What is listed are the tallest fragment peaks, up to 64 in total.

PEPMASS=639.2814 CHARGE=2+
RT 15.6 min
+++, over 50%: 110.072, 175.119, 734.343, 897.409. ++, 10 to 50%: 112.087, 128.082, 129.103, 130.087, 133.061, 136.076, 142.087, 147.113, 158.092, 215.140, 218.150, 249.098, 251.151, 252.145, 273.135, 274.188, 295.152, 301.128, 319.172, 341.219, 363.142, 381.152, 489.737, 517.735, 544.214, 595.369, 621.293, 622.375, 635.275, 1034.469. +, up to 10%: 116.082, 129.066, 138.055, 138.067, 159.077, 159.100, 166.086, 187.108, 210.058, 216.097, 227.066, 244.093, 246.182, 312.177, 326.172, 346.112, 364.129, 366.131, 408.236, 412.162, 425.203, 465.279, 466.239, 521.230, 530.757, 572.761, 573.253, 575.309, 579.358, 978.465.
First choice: DQHYVNSDGSR
Posterior probability: 0.99
PTMs: none
Elemental formula: C51H76N18O21
Precursor mass error: +3.9 ppm
Matched intensity: 56%
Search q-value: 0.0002
Protein: C-type lectin domain-containing protein (clec-1, Q22966)
Location: 92-102
Organism: Caenorhabditis elegans
Order not shown by the fragments: D1-Q2, S7-D8, G9-S10
Peak annotations:
* 110.07 = imm H
* 175.12 = y1
* 897.41 = y8
* 734.34 = y7
* 319.17 = y3
* 381.15 = b3
* 517.74 = y9^2
* 635.28 = y6
* 273.14 = internal HY-CO
* 363.14 = b3-H2O
* 301.13 = internal HY
* 1034.47 = y9
* 544.21 = b4
* 158.09 = y1-NH3
* 136.08 = imm Y
* 112.09 = imm R-NH3
* 572.76 = y10-H2O^2
* 364.13 = b3-NH3
* 573.25 = y10-NH3^2
* 244.09 = b2
* 521.23 = y5
* 216.10 = a2
* 227.07 = b2-NH3

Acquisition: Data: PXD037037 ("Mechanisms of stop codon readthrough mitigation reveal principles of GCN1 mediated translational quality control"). Organisms in this study: Caenorhabditis elegans and Homo sapiens. Digestion enzyme: trypsin. The measurements used Q Exactive HF as the mass spectrometer and HCD for fragmentation.